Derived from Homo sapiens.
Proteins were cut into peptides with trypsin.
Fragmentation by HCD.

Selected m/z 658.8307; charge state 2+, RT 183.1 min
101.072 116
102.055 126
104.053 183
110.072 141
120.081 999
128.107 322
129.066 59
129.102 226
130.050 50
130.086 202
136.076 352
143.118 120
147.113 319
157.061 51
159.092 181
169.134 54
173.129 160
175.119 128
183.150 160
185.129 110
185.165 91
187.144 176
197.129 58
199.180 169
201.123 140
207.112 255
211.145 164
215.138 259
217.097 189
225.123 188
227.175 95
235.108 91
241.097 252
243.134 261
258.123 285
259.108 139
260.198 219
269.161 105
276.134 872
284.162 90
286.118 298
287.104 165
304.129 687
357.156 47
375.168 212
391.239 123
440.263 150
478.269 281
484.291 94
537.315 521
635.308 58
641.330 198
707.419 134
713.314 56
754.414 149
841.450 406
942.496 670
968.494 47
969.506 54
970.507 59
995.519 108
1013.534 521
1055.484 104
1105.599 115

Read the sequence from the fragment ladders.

The neutral mass is 1315.647 Da for the 2+ precursor at m/z 658.8307.

y series (read from the C-terminus; start 19.018, water plus a proton):
y1 147.113: +128.095 = K
y2 260.198: +113.085 = L/I
y3 391.239: +131.041 = M
y4 478.269: +87.030 = S
y5 641.330: +163.061 = Y
y6 754.414: +113.084 = L/I
y7 841.450: +87.036 = S
y8 942.496: +101.046 = T
y9 1013.534: +71.038 = A
Final y -> MH+: 303.12 = possibly M(+15.99) + R

With a proton (1.007) as the starting point, the b ladder from the N-terminus reads:
b1 157.061: +156.054 = N with the terminal +42.01
b2 304.129: +147.068 = F
b3 375.168: +71.039 = A

The spectrum matches [+42.0106]-NFATSLYSMIK, whose calculated mass is 1315.648 Da. Caveat: nothing in these steps tells L from I.

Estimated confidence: near certain
Fragment assignments: y1 = 147.113, y2 = 260.198, y3 = 391.239, y4 = 478.269, y5 = 641.330, y6 = 754.414, y7 = 841.450, y8 = 942.496, y9 = 1013.534, b1 = 157.061, b2 = 304.129, b3 = 375.168, y1-H2O = 129.102, y1-NH3 = 130.086, y9-H2O = 995.519, b2-H2O = 286.118, b2-NH3 = 287.104, b3-H2O = 357.156, a1 = 129.066, a2 = 276.134, internal-SL-CO = 173.129, internal-SL = 201.123, imm(M) = 104.053, imm(F) = 120.081, imm(Y) = 136.076